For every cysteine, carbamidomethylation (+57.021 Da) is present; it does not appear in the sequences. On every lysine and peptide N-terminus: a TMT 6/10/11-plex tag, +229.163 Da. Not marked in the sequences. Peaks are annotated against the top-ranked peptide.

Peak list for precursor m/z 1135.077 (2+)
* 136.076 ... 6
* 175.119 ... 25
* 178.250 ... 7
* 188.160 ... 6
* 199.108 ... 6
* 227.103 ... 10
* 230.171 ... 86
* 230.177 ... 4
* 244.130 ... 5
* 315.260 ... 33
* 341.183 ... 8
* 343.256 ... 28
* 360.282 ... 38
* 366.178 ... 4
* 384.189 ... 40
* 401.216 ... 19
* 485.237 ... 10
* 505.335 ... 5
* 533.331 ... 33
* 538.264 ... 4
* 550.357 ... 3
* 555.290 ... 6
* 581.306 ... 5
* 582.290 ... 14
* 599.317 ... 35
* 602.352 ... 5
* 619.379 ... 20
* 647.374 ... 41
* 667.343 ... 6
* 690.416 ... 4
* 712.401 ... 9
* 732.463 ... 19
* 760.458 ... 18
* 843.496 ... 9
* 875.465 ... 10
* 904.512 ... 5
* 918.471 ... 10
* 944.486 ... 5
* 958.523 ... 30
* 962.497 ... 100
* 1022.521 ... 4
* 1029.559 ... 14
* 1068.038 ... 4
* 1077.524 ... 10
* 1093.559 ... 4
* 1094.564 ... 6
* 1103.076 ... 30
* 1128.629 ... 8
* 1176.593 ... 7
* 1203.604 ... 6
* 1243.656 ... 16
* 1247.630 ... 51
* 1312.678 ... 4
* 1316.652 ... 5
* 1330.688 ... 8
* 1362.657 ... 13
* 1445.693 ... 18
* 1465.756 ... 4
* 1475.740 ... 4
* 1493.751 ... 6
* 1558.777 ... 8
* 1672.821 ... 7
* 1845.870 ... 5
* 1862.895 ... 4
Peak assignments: y1+ = 175.12, y3+ = 401.22, y5+ = 599.32, y6+ = 712.40, y7+ = 875.47, y8+ = 962.50, y9+ = 1077.52, y10+ = 1176.59, y11+ = 1247.63, y12+ = 1362.66, b1+ = 343.26, b2+ = 533.33, b3+ = 647.37, b4+ = 760.46, b6+ = 1022.52, b7+ = 1093.56, y3-NH3+ = 384.19, y4-NH3+ = 485.24, y5-H2O+ = 581.31, y5-NH3+ = 582.29, y8-H2O+ = 944.49, y13-CH4SO+ = 1445.69, y14-CH4SO+ = 1558.78, y15-CH4SO+ = 1672.82, y16-CH4SO+ = 1862.90, b5-CH4SO+ = 843.50, b6-CH4SO+ = 958.52, b7-CH4SO+ = 1029.56, b8-CH4SO+ = 1128.63, b9-CH4SO+ = 1243.66, b10-CH4SO+ = 1330.69, b11-CH4SO+ = 1493.75, a1+ = 315.26, a2+ = 505.34, a3+ = 619.38, a4+ = 732.46, precursor-CH4SO++ = 1103.08, PT internal = 199.11, PE internal = 227.10, imm(Y) = 136.08, cleaved tag = 230.17
Match: IW[+3.9949]NLM[+15.9949]DAVDSYIPTPER (high)
Matched intensity: 84% | Cleavages seen: 14 of 16 | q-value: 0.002 | Species: Desulfitobacterium hafniense | Observed mass: 2268.139 Da | Residues whose order the peaks leave open: P13-T14, P15-E16

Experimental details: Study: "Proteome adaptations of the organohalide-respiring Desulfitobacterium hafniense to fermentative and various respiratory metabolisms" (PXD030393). The biological material was derived from Desulfitobacterium hafniense DCB-2. Sample details: strain: DCB-2; material: cells; extract: OFF-Gel peptide fraction; fraction: 01. Enzyme: trypsin. Spectra were acquired by HCD fragmentation; the instrument was Orbitrap Fusion Lumos.